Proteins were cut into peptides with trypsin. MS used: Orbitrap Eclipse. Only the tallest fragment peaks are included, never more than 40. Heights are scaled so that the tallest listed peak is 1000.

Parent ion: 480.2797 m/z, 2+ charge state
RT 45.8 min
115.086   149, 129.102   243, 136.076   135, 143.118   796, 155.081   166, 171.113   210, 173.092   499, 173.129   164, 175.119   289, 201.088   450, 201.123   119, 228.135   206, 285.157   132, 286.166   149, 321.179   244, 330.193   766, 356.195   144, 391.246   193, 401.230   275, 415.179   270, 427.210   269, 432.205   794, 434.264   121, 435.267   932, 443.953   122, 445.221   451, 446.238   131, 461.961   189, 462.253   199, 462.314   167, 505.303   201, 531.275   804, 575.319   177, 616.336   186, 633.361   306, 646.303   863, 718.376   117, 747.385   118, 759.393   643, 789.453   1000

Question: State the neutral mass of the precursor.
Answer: 958.545 Da. Working: subtract the proton mass 1.00728 from the m/z, then multiply by 2.

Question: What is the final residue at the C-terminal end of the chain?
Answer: K = lysine.

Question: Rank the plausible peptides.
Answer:
#1 AVGVQALSSK | secure, 99%

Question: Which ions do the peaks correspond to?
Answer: 129.102 (y1-H2O), 143.118 (a2), 171.113 (b2), 228.135 (b3), 285.157 (internal GVQ), 321.179 (y3), 356.195 (internal GVQA), 434.264 (y4), 505.303 (y5), 616.336 (y6-NH3), 633.361 (y6), 789.453 (y8)

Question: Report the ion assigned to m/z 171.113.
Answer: The ion b2 accounts for m/z 171.113: the first 2 residues (AV), charge 1+.